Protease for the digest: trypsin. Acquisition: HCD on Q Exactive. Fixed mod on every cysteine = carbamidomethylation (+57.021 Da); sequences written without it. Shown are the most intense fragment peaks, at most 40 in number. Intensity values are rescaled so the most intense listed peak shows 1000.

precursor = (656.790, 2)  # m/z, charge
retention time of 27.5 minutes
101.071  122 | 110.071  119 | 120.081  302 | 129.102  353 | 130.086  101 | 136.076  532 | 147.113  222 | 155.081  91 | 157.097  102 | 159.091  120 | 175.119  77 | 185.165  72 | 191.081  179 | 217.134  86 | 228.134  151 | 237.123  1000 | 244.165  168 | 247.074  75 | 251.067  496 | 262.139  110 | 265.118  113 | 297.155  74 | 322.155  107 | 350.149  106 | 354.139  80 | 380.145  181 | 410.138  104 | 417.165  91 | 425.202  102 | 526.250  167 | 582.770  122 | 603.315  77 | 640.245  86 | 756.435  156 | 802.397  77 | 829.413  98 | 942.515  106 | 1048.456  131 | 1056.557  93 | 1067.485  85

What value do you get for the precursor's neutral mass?
Result 1311.565 Da; calc: (m/z − 1.00728) × 2.

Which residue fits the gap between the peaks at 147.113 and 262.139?
Spacing 115.026 -> aspartate (D), residue mass 115.027.

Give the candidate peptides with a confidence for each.
- TYDMYITYDK	firm, 99%

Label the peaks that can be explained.
129.102 y1-H2O | 130.086 y1-NH3 | 136.076 immonium Y | 147.113 y1 | 237.123 a2 | 247.074 internal DM | 262.139 y2 | 265.118 b2 | 380.145 b3 | 410.138 internal YDM | 425.202 y3 | 526.250 y4 | 802.397 y6 | 1048.456 y8

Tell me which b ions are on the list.
b2 and b3.